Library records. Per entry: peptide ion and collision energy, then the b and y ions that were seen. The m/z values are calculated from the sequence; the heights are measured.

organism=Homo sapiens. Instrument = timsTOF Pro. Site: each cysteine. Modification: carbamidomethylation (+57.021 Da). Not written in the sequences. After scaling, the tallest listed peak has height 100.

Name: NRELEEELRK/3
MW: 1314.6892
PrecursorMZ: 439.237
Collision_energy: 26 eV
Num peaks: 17
271.1513 45 b2
273.1739 36 y4++
303.2139 23 y2
337.6952 35 y5++
400.1939 88 b3
416.2980 74 y3
513.2780 80 b4
523.2798 29 y8++
545.3406 71 y4
585.2991 23 b9++
601.3304 19 y9++
642.3206 32 b5
674.3832 100 y5
771.3632 25 b6
803.4258 37 y6
900.4058 3 b7
916.5098 3 y7

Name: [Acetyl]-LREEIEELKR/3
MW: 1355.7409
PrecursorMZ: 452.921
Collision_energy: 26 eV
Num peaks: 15
208.6526 45 y3++
285.6477 19 b4++
303.2139 30 y2
312.2030 18 b2
406.7111 19 b6++
416.2980 38 y3
441.2456 24 b3
523.2798 18 y8++
545.3406 43 y4
570.2882 100 b4
674.3832 56 y5
683.3723 30 b5
787.4672 9 y6
812.4149 20 b6
941.4575 12 b7

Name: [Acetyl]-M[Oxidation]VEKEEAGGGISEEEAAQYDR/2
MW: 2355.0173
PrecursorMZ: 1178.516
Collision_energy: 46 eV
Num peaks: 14
289.1216 100 b2
290.1459 52 y2
418.1642 45 b3
581.2678 50 y4
652.3049 68 y5
675.3018 58 b5
723.3420 45 y6
804.3444 46 b6
852.3846 47 y7
875.3815 44 b7
981.4272 30 y8
1310.5859 40 y11
1367.6074 38 y12
1481.6503 59 y14

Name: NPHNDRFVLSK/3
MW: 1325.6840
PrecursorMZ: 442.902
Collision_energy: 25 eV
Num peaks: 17
234.1448 37 y2
347.2289 100 y3
349.1619 38 b3
375.2371 34 y6++
441.2043 45 b7++
446.2973 22 y4
489.7720 10 y8++
490.7385 57 b8++
547.2805 5 b9++
558.3015 50 y9++
590.7965 37 b10++
593.3657 28 y5
606.8278 30 y10++
734.3329 30 b6
749.4669 5 y6
864.4938 19 y7
978.5367 20 y8

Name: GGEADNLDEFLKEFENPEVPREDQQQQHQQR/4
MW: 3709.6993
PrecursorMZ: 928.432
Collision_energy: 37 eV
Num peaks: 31
244.0928 30 b3
284.6512 48 y4++
315.1299 14 b4
430.1569 44 b5
540.7683 41 y8++
544.1998 28 b6
568.2950 6 y4
657.2839 51 b7
696.3536 34 y5
709.8253 28 b13++
772.3108 48 b8
783.3596 39 b14++
789.3800 54 y12++
824.4122 15 y6
904.9023 43 b16++
951.9619 100 y15++
952.4708 23 y7
1008.9833 34 y16++
1017.9500 37 b18++
1067.4843 16 b19++
1073.5046 24 y17++
1147.0388 37 y18++
1161.5059 6 b11
1195.5563 15 y9
1211.5602 50 y19++
1275.6077 36 y20++
1289.6008 7 b12
1316.0959 23 b23++
1380.1252 7 b24++
1405.6838 49 y22++
1418.6434 25 b13

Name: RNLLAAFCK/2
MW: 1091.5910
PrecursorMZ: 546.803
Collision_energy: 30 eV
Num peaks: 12
271.1513 15 b2
307.1435 95 y2
384.2354 18 b3
454.2119 27 y3
497.3194 18 b4
525.2490 12 y4
568.3566 25 b5
596.2861 10 y5
639.3937 83 b6
786.4621 100 b7
822.4542 9 y7
946.4927 13 b8

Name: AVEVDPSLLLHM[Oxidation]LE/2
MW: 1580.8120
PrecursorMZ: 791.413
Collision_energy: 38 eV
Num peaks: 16
261.1445 94 y2
300.1554 75 b3
399.2238 36 b4
408.1799 67 y3
514.2507 33 b5
545.2388 100 y4
658.3229 79 y5
698.3356 63 b7
771.4069 53 y6
811.4196 100 b8
884.4910 59 y7
971.5230 57 y8
1037.5878 36 b10
1068.5758 79 y9
1183.6028 26 y10
1282.6711 44 y11

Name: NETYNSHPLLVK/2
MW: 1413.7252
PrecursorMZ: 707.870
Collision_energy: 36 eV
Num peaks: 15
244.0928 82 b2
246.1812 67 y2
345.1405 100 b3
359.2653 32 y3
508.2038 46 b4
569.4021 93 y5
706.4610 41 y6
709.2787 48 b6
793.4930 50 y7
846.3376 47 b7
907.5359 39 y8
943.3904 48 b8
1070.5994 9 y9
1169.5586 18 b10
1171.6470 20 y10